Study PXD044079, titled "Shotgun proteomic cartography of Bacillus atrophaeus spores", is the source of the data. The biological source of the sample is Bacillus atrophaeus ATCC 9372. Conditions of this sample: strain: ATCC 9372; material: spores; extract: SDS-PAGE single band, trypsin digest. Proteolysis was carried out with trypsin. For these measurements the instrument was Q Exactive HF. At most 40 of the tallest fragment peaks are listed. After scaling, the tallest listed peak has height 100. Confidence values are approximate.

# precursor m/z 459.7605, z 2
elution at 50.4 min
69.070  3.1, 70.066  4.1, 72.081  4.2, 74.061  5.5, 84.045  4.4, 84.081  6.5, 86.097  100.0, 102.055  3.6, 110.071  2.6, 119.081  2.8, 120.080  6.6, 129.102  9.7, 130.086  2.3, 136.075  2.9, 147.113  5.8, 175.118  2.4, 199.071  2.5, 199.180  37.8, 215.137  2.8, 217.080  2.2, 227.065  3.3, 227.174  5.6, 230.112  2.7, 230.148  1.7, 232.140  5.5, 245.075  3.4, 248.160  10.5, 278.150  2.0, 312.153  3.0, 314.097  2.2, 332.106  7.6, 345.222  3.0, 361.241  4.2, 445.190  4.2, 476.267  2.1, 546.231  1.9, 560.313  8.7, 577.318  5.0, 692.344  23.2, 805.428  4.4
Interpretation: IIDTDITK
Probability correct: 99%
Monoisotopic mass: 917.5070 Da; Bond coverage: 7 of 7; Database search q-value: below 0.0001; Species: Bacillus atrophaeus
Assigned peaks: T immonium (74.061), K-NH3 immonium (84.081), L/I immonium (86.097), y1-H2O (129.102), y1-NH3 (130.086), y1 (147.113), int DT-H2O (199.071), a2 (199.180), int IT (215.137), int DT (217.080), b2 (227.174), y2-H2O (230.148), y2 (248.160), int DTD-H2O (314.097), int DTD (332.106), y3 (361.241), int IDTD (445.190), y4 (476.267), y5 (577.318), y6 (692.344), y7 (805.428)